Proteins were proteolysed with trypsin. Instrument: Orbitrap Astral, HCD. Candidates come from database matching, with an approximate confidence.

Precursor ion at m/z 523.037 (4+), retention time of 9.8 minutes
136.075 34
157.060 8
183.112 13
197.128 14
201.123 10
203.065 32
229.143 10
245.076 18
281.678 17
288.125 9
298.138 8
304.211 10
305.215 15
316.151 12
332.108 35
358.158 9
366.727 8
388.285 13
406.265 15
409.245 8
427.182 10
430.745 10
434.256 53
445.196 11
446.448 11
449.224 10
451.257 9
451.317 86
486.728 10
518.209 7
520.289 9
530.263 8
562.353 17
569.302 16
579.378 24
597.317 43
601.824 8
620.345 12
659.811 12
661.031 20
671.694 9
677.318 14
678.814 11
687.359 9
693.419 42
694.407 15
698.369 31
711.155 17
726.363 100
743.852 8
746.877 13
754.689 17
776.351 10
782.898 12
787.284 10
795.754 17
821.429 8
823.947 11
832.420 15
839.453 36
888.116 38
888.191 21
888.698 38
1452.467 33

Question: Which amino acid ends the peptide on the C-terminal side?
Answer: K, that is, lysine.

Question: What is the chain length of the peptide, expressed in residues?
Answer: 12 residues.

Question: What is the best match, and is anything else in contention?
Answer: [+304.2071]-EYELLSDELNQK[+304.2071] [99%]

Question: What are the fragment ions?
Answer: 726.363 = b(3), 451.317 = y(1), 434.256 = b(1), 597.317 = b(2), 693.419 = y(3), 839.453 = b(4), 332.108 = int(SDE), 136.075 = imm Y, 203.065 = int(SD), 698.369 = a(3), 579.378 = y(2), 245.076 = int(DE), 562.353 = y(2)-NH3, 281.678 = y(2)-NH3^2+, 569.302 = y(7)^2+, 305.215 = intact tag, 406.265 = a(1), 183.112 = int(LS-H2O), 316.151 = int(LSD), 201.123 = int(LS), 358.158 = int(DEL), 821.429 = b(4)-H2O, 298.138 = int(LSD-H2O)

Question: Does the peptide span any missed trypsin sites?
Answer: No missed sites.

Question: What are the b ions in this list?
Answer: b1, b2, b3 and b4.